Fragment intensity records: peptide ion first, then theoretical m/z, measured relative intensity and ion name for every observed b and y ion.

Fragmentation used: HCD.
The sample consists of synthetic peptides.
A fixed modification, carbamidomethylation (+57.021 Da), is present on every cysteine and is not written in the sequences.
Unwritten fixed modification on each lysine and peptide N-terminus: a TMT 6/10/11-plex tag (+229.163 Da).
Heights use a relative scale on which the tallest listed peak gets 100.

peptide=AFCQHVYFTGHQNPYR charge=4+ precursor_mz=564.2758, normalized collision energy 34
175.12  22 = y1+;
218.12  6 = y3++;
301.21  5 = b1+;
338.18  3 = y2+;
339.17  2 = y5++;
407.70  16 = y6++;
435.24  63 = y3+;
437.22  100 = b5++;
448.28  16 = b2+;
486.75  67 = b6++;
506.91  6 = y12+++;
526.59  13 = b11+++;
549.28  67 = y4+;
560.27  67 = y9++;
568.28  43 = b7++;
569.28  25 = b12+++;
607.29  14 = b13+++;
608.31  22 = b3+;
641.82  44 = b8++;
677.34  68 = y5+;
691.34  16 = y11++;
692.34  8 = b9++;
720.85  24 = b10++;
736.36  46 = b4+;
759.87  8 = y12++;
789.38  8 = b11++;
814.40  3 = y6+;
871.42  8 = y7+;
873.42  8 = b5+;
972.46  14 = y8+;
1119.53  5 = y9+;
1282.62  3 = b8+

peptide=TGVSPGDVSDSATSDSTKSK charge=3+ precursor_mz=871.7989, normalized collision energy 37
331.22  18 = b1+;
376.28  15 = y1+;
388.24  23 = b2+;
410.79  6 = y3++;
461.31  5 = y4++;
463.31  19 = y2+;
487.31  56 = b3+;
504.83  100 = y5++;
562.34  7 = y6++;
574.34  72 = b4+;
605.86  12 = y7++;
656.38  14 = y8++;
691.90  8 = y9++;
728.41  4 = b6+;
735.41  57 = y10++;
792.93  8 = y11++;
820.57  6 = y3+;
836.44  13 = y12++;
843.44  56 = b7+;
885.98  28 = y13++;
921.61  5 = y4+;
942.51  12 = b8+;
943.49  7 = y14++;
972.00  4 = y15++;
1008.65  11 = y5+;
1020.53  32 = y16++;
1029.54  2 = b9+;
1064.04  16 = y17++;
1076.04  5 = b18++;
1113.58  2 = y18++;
1123.67  6 = y6+;
1142.09  6 = y19++;
1144.57  20 = b10+;
1210.70  10 = y7+;
1231.60  2 = b11+;
1302.64  2 = b12+;
1311.75  7 = y8+;
1382.79  2 = y9+;
1469.82  2 = y10+;
1605.74  4 = b15+

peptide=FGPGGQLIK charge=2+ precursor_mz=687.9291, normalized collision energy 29
376.28  94 = y1+;
377.24  98 = b1+;
434.26  66 = b2+;
471.30  3 = y7++;
489.36  29 = y2+;
499.81  32 = y8++;
531.31  2 = b3+;
588.33  12 = b4+;
602.44  26 = y3+;
645.36  10 = b5+;
730.50  10 = y4+;
773.41  26 = b6+;
787.52  12 = y5+;
844.55  8 = y6+;
886.50  32 = b7+;
941.60  54 = y7+;
998.62  100 = y8+;
999.58  64 = b8+

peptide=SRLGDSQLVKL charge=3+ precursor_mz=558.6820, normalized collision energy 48
132.10  6 = y1+;
237.16  18 = b2++;
317.20  12 = b1+;
322.21  4 = b4++;
379.72  100 = b5++;
423.24  26 = b6++;
487.27  72 = b7++;
489.36  89 = y2+;
543.81  23 = b8++;
588.43  47 = y3+;
593.34  7 = b9++;
643.41  5 = b4+;
701.51  14 = y4+;
758.44  47 = b5+;
845.47  20 = b6+;
916.60  6 = y6+;
973.53  23 = b7+;
1086.61  12 = b8+;
1185.68  4 = b9+

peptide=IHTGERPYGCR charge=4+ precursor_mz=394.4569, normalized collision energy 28
175.12  7 = y1+;
240.66  34 = b2++;
291.18  7 = b3++;
326.65  7 = y5++;
343.25  65 = b1+;
365.84  4 = y9+++;
392.17  24 = y3+;
404.70  11 = y6++;
411.52  7 = y10+++;
414.23  2 = b9+++;
467.57  11 = b10+++;
469.22  13 = y7++;
480.31  30 = b2+;
497.73  98 = y8++;
548.25  100 = y9++;
555.23  7 = y4+;
652.29  20 = y5+

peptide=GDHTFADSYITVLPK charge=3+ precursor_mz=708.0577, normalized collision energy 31
237.17  3 = y2++;
320.67  2 = b4++;
376.28  17 = y1+;
394.20  5 = b5++;
402.22  1 = b2+;
429.72  8 = b6++;
473.33  100 = y2+;
487.23  21 = b7++;
530.75  37 = b8++;
539.28  4 = b3+;
586.41  29 = y3+;
612.28  20 = b9++;
640.33  4 = b4+;
668.82  15 = b10++;
685.48  10 = y4+;
719.35  12 = b11++;
768.88  1 = b12++;
786.53  19 = y5+;
787.39  3 = b5+;
899.61  5 = y6+;
973.46  5 = b7+;
1060.49  3 = b8+;
1223.55  7 = b9+;
1336.64  1 = b10+

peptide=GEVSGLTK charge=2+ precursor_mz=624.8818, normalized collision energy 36
287.19  26 = b1+;
376.28  81 = y1+;
416.23  100 = b2+;
477.32  65 = y2+;
515.30  62 = b3+;
590.41  21 = y3+;
602.33  45 = b4+;
647.43  35 = y4+;
659.36  48 = b5+;
734.46  85 = y5+;
772.44  58 = b6+;
833.53  52 = y6+;
873.49  29 = b7+;
962.57  23 = y7+

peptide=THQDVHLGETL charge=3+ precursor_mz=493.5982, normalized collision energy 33
132.10  35 = y1+;
233.15  26 = y2+;
234.64  7 = b2++;
298.67  8 = b3++;
331.22  7 = b1+;
356.18  25 = b4++;
405.72  14 = b5++;
468.28  24 = b2+;
474.25  100 = b6++;
530.79  29 = b7++;
559.30  38 = b8++;
596.34  2 = b3+;
623.82  62 = b9++;
669.36  2 = y6+;
674.35  14 = b10++;
711.36  30 = b4+;
810.43  38 = b5+;
883.45  3 = y8+;
947.49  5 = b6+

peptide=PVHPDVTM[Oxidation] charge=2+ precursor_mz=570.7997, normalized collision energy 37
166.05  19 = y1+;
267.10  21 = y2+;
330.71  1 = b4++;
366.17  2 = y3+;
388.22  100 = b5++;
426.29  51 = b2+;
437.75  12 = b6++;
488.28  2 = b7++;
563.35  85 = b3+;
578.25  6 = y5+;
775.43  24 = b5+;
874.50  4 = b6+;
975.55  1 = b7+

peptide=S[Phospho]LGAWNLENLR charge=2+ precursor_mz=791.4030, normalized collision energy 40
175.12  100 = y1+;
288.20  19 = y2+;
397.17  28 = b1+;
402.25  53 = y3+;
531.29  13 = y4+;
567.27  9 = b3+;
638.31  22 = b4+;
644.37  17 = y5+;
758.42  20 = y6+;
938.43  14 = b6+;
944.49  22 = y7+;
1015.53  12 = y8+;
1072.55  43 = y9+;
1185.64  26 = y10+

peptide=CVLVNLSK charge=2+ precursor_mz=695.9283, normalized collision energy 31
376.28  38 = y1+;
390.20  65 = b1+;
463.31  51 = y2+;
489.27  67 = b2+;
576.39  28 = y3+;
602.35  81 = b3+;
690.43  100 = y4+;
701.42  74 = b4+;
789.50  64 = y5+;
815.46  40 = b5+;
902.59  70 = y6+;
928.55  36 = b6+;
1001.66  44 = y7+;
1015.58  16 = b7+

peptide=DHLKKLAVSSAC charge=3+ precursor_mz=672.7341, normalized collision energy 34
179.05  100 = y1+;
250.09  17 = y2+;
337.12  3 = y3+;
345.20  63 = b1+;
424.15  2 = y4+;
476.80  6 = b4++;
482.26  14 = b2+;
595.34  10 = b3+;
655.43  13 = b5++;
711.97  15 = b6++;
747.49  18 = b7++;
797.03  13 = b8++;
836.50  14 = y11++;
840.54  10 = b9++;
884.06  8 = b10++;
919.58  4 = b11++;
1064.60  3 = y8+

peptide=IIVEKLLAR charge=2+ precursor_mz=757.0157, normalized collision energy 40
175.12  70 = y1+;
246.16  12 = y2+;
343.25  100 = b1+;
359.24  9 = y3+;
415.29  13 = y5++;
456.34  48 = b2+;
472.32  9 = y4+;
521.36  17 = b5++;
529.35  5 = y7++;
555.41  25 = b3+;
577.90  26 = b6++;
585.89  5 = y8++;
634.44  28 = b7++;
669.96  18 = b8++;
684.45  27 = b4+;
829.58  36 = y5+;
958.62  17 = y6+;
1041.71  16 = b5+;
1057.69  42 = y7+;
1154.79  24 = b6+;
1170.78  85 = y8+;
1267.88  14 = b7+;
1338.91  33 = b8+